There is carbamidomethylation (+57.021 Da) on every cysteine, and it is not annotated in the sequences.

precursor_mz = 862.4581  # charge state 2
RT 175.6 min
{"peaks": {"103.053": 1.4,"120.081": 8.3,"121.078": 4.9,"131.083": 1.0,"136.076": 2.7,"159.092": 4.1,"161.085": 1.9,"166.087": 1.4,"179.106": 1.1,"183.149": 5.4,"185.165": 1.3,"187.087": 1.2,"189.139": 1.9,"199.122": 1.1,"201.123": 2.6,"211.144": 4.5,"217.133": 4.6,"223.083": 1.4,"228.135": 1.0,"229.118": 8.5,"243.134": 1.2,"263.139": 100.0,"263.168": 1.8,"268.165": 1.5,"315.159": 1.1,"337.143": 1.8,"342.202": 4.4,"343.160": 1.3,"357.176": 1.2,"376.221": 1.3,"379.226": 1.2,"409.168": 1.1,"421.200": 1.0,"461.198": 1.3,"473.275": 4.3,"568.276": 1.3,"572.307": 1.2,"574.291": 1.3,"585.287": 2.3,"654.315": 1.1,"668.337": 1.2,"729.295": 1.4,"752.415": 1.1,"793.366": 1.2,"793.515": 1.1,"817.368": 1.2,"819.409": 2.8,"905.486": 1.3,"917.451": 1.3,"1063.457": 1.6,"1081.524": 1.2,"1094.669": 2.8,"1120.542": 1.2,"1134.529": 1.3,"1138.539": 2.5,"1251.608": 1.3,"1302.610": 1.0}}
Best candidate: VELVDGASYFGLPLPF (high, 99%)
Modifications: none | Error: +8.6 ppm | Backbone bonds with an ion: 8 of 15 | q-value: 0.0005 | Observed mass: 1722.902 Da
Ions assigned:
166.087: y1
263.139: y2
376.221: y3
473.275: y4
229.118: b2
342.202: b3
1081.524: b10
1138.539: b11
201.123: a2
183.149: int. LP-CO
211.144: int. LP
243.134: int. EL
268.165: int. GLP
343.160: int. VDGA
120.081: immonium F
136.076: immonium Y

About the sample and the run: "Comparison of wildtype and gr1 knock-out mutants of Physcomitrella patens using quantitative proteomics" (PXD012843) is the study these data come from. The specimen is from Physcomitrium patens. Sample details: material: protonema; treatment: high light; time: 1 h; mixed genotypes: wild type background (plastid roGFP2 sensor line) and gr1 knockout. Protease for the digest: trypsin. The instrument in this experiment was Q Exactive; ions were fragmented by HCD.